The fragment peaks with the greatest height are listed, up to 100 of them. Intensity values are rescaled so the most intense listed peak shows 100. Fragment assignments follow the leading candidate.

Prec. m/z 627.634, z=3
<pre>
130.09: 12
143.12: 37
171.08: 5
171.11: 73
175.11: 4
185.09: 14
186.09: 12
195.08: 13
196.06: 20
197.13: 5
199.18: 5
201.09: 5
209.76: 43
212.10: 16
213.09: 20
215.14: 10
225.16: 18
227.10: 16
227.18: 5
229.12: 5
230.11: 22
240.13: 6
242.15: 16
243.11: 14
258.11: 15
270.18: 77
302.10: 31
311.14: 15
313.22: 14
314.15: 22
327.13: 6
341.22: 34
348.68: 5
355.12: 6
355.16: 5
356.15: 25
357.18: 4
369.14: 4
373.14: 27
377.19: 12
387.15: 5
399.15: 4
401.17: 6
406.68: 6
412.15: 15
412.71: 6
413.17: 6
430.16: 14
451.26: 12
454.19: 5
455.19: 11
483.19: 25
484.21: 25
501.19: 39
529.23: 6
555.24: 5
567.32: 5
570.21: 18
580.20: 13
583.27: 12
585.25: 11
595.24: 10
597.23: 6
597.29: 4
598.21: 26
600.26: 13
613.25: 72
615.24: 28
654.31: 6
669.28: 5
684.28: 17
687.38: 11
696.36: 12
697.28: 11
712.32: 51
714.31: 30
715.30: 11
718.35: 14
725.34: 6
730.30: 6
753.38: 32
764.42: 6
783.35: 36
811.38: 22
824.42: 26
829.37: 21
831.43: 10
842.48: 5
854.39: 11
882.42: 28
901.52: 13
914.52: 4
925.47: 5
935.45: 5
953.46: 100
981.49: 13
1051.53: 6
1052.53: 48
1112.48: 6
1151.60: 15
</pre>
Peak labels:
- a2, 143.12
- b2, 171.11
- y2-H2O, 212.10
- y2-NH3, 213.09
- y2, 230.11
- internal-AVA, 242.15
- internal-GAN, 243.11
- internal-EGA, 258.11
- b3, 270.18
- internal-N[+0.9840]GE, 302.10
- a4, 313.22
- internal-AGAN, 314.15
- b4, 341.22
- internal-PEE, 356.15
- internal-GAEV, 357.18
- internal-N[+0.9840]GEA, 373.14
- internal-EEGA, 387.15
- internal-VN[+0.9840]GE, 401.17
- internal-PEEG, 413.17
- internal-PEEGA, 484.21
- b6, 567.32
- internal-PEEGAE, 613.25
- b7, 696.36
- y8, 730.30
- b8, 753.38
- b9, 824.42
- y9, 829.37
- a10, 925.47
- b10-H2O, 935.45
- b10, 953.46
- b11, 1052.53
- b12, 1151.60
Sequence: VAVAPEEGAEVVN[+0.9840]GEAGANP
Est. probability: 75%
Also possible: none of these, 25%

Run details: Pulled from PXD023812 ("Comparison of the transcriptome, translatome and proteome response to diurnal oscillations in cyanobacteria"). Organism(s): Synechocystis sp. PCC 6803 substr. GT-I. Sample details: strain: PCC 6803 substrain GT-I; material: cells; medium: BG-11; setting: turbidostat photobioreactor, artificial day-night light regime, 7% CO2. The proteins were cleaved with trypsin. Mass spectrometer Q Exactive HF, fragmentation HCD.